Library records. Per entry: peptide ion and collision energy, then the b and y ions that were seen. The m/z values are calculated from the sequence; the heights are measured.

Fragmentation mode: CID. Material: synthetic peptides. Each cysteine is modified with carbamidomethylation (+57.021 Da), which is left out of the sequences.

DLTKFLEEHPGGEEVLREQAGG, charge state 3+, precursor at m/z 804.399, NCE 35
977.469	100 y18^2+
649.820	76 y13^2+
903.935	41 y17^2+
1113.557	38 b9
1298.634	32 y13
1041.516	26 y19^2+
782.871	22 y15^2+
847.456	22 b7
1092.040	19 y20^2+
730.384	17 y7
718.413	16 b6
557.282	13 b9^2+
829.453	13 y8
958.495	13 y9
617.300	11 y6
976.499	11 b8
727.352	9 b13^2+
1201.581	8 y12
605.329	7 b5
791.873	7 b14^2+
1144.559	6 y11
841.407	5 b15^2+
1087.538	4 y10
1104.550	4 b19^2+
330.166	3 b3
544.273	3 y10^2+
634.320	3 b11^2+
662.830	3 b12^2+
976.000	3 b17^2+
1040.521	3 b18^2+
458.261	2 b4
897.949	2 b16^2+
601.294	1 y12^2+

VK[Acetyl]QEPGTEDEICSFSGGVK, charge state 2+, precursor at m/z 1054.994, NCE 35
1582.705	100 y15
527.282	31 b4
911.447	30 b8
920.407	28 y17^2+
791.856	25 y15^2+
841.387	23 y8
1711.748	21 y16
1026.474	20 b9
1268.600	20 b11
398.240	18 b3
981.941	15 b18^2+
1198.541	15 y11
954.471	13 y9
578.262	11 b10^2+
681.357	11 y7
1005.460	11 y18^2+
1083.514	10 y10
1839.807	9 y17
447.256	8 y5
856.378	8 y16^2+
1327.583	8 y12
1428.631	7 y13
1485.653	7 y14
594.325	6 y6
599.774	5 y11^2+
782.404	5 b7
1662.732	5 b14
714.819	4 y13^2+
932.407	4 b17^2+
1155.516	4 b10
1962.875	4 b18
513.741	3 b9^2+
758.335	3 b13^2+
831.869	3 b14^2+
903.896	3 b16^2+
360.224	2 y4
624.335	2 b5
664.295	2 y12^2+
1515.663	2 b13
1749.764	2 b15
875.385	1 b15^2+

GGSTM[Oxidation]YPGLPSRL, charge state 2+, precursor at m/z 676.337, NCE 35
472.288	100 y4
880.387	66 b9
739.446	60 y7
902.509	18 y8
613.229	16 b6
610.790	13 b12^2+
575.800	6 y10^2+
585.372	4 y5
642.393	4 y6
1049.545	4 y9
619.316	3 y11^2+
288.203	2 y2
375.235	2 y3
450.165	2 b5
647.827	2 y12^2+
710.281	2 b7
767.303	2 b8
1064.472	2 b11
977.440	1 b10

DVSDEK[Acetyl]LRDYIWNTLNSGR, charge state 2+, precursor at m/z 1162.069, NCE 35
1104.556	100 y18^2+
953.992	79 y15^2+
1223.617	32 y10
1100.522	25 b9
889.423	18 b14^2+
947.469	10 y8
1376.669	8 b11
1338.644	7 y11
945.965	6 b15^2+
985.495	6 b8
1002.987	5 b16^2+
1060.553	5 y9
761.390	4 y7
1011.506	4 y16^2+
1055.022	4 y17^2+
1562.749	4 b12
647.347	3 y6
546.204	2 b5
804.418	2 y13^2+
1046.503	2 b17^2+
1263.585	2 b10
1676.792	2 b13
1890.923	2 b15
1777.839	1 b14

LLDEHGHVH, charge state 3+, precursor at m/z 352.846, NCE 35
415.681	100 y7^2+
472.223	36 y8^2+
227.175	12 b2
293.646	4 y5^2+
156.077	3 y1
342.202	3 b3
358.167	2 y6^2+
449.226	2 y4
451.230	2 b8^2+

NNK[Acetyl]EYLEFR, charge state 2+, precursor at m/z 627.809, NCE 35
856.420	100 y6
727.377	76 y5
451.230	71 y3
322.187	61 y2
564.314	51 y4
1026.526	48 y7
399.199	44 b3
570.788	28 y8^2+
528.241	27 b4
513.766	20 y7^2+
804.389	19 b6
933.431	19 b7
691.305	15 b5
229.093	7 b2
1080.500	7 b8
364.192	3 y5^2+

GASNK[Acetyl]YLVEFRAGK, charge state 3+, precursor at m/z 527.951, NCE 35
727.394	100 y12^2+
683.878	27 y11^2+
541.803	12 y9^2+
626.856	10 y10^2+
718.370	4 b13^2+
354.195	3 y6^2+
403.730	3 y7^2+
460.272	3 y8^2+
707.383	3 y6
289.674	2 y5^2+
500.246	2 b5
502.756	2 b9^2+
578.341	2 y5
216.098	1 b3
689.859	1 b12^2+
806.452	1 y7

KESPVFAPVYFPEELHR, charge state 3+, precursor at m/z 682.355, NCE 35
780.400	100 y6
390.704	28 y6^2+
643.830	25 y10^2+
464.238	22 y7^2+
1118.588	22 b10
759.404	21 b7
927.468	21 y7
955.525	20 b9
958.981	17 y16^2+
633.332	16 b11^2+
559.798	15 b10^2+
894.459	15 y15^2+
850.943	12 y14^2+
1090.532	12 y8
545.769	10 y8^2+
1265.656	10 b11
554.305	8 y4
688.366	6 b6
935.972	6 b16^2+
1286.653	6 y10
425.262	5 y3
428.732	4 b8^2+
478.266	4 b9^2+
541.298	4 b5
312.178	3 y2
752.883	3 y12^2+
345.177	2 b3
380.205	2 b7^2+
802.417	1 y13^2+
1189.600	1 y9

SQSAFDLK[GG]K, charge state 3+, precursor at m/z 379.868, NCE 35
461.753	100 y7^2+
374.167	42 b4
216.098	41 b2
389.251	16 y2
502.335	13 y3
418.237	11 y6^2+
617.362	11 y4
251.671	10 y3^2+
764.430	10 y5
309.184	9 y4^2+
636.262	6 b6
147.113	5 y1
303.130	3 b3
521.235	3 b5
382.719	2 y5^2+
496.246	2 b8^2+
525.783	2 y8^2+

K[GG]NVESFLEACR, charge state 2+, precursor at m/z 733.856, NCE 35
1011.456	100 y8
882.414	80 y7
1110.525	66 y9
535.229	55 y4
648.313	47 y5
406.187	45 y3
795.382	36 y6
456.257	32 b3
585.299	28 b4
1061.526	28 b8
932.484	25 b7
335.150	16 y2
819.400	15 b6
672.331	14 b5
1132.563	13 b9
357.188	12 b2
398.195	11 y6^2+
1224.568	11 y10
1292.594	7 b10
555.766	3 y9^2+
566.785	3 b9^2+
646.801	3 b10^2+
441.711	2 y7^2+
612.788	2 y10^2+
531.267	1 b8^2+